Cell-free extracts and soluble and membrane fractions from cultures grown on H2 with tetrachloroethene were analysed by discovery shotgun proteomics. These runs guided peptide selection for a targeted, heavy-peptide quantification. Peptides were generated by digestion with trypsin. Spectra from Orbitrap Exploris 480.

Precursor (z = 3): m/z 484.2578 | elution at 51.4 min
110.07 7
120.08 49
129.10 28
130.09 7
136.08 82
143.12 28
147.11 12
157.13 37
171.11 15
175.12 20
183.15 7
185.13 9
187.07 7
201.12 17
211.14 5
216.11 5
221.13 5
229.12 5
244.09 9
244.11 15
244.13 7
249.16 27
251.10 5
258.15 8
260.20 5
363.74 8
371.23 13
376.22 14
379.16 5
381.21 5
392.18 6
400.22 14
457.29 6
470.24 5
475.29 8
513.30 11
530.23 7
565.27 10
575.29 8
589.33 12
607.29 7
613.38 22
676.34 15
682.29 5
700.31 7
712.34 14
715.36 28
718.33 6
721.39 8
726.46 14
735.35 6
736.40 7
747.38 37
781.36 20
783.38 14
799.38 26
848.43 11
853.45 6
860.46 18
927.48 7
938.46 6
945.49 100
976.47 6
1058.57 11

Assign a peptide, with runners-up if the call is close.
KDGVISDFNVTQK (high)

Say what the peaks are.
immonium F at 120.08, y1-H2O at 129.10, b7 at 715.36, y3 at 376.22, b4 at 400.22, y5 at 589.33, y1 at 147.11, b5 at 513.30, y2-NH3 at 258.15, y4 at 475.29, b2 at 244.13, y6 at 736.40, y1-NH3 at 130.09, y8 at 938.46, b9 at 976.47

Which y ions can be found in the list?
y1, y3, y4, y5, y6 and y8.

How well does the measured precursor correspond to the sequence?
From the calculated m/z, 484.2561, an error of +3.6 ppm follows.